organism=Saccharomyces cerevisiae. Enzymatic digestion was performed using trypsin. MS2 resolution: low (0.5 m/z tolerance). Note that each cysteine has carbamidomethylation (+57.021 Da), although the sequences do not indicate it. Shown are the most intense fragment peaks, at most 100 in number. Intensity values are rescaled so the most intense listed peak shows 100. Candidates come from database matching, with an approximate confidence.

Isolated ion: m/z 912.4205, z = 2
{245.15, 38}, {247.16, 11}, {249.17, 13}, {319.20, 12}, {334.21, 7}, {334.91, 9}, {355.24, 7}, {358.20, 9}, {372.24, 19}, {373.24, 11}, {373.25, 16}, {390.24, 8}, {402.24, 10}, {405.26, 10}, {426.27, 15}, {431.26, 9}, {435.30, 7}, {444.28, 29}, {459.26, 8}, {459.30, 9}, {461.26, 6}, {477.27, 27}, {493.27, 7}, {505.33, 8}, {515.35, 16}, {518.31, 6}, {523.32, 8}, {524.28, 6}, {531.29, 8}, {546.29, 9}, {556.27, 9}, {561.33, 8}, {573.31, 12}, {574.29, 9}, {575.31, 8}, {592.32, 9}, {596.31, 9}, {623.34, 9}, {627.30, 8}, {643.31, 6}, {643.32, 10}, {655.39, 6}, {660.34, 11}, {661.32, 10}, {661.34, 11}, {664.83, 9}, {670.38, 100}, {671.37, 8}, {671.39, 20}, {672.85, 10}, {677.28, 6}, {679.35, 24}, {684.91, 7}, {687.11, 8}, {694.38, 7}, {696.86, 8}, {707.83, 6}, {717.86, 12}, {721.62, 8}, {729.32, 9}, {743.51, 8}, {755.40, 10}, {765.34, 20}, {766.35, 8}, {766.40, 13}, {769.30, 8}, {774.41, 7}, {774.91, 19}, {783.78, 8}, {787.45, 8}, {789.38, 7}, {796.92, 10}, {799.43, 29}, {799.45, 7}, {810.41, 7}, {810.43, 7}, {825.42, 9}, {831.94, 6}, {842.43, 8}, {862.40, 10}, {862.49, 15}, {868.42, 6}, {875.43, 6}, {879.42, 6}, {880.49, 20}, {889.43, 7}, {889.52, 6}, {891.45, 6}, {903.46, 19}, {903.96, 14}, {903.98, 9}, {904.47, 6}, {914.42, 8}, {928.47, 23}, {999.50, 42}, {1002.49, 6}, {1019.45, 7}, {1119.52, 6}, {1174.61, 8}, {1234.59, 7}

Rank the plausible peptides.
EFLSNSFAEEPEAKPE
Confidence: secure, 99%

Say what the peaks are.
y2 (245.15) | a2 (249.17) | y3-18 (355.24) | b3-18 (372.24) | y3 (373.25) | b3 (390.24) | y4-18 (426.27) | y4 (444.28) | b4-18 (459.30) | b4 (477.27) | y5-17 (556.27) | y5 or b5-18 (573.31) | b6-18 (660.34) | y6 (670.38) | y6 isotope (671.37) | y13^2+ (717.86) | y14^2+ (774.41) | y7 (799.43) | b7 (825.42) | a8 (868.42) | b8-17 (879.42) | p-18^2+ (903.46) | y8 (928.47) | y9 (999.50) | b11-17 (1234.59)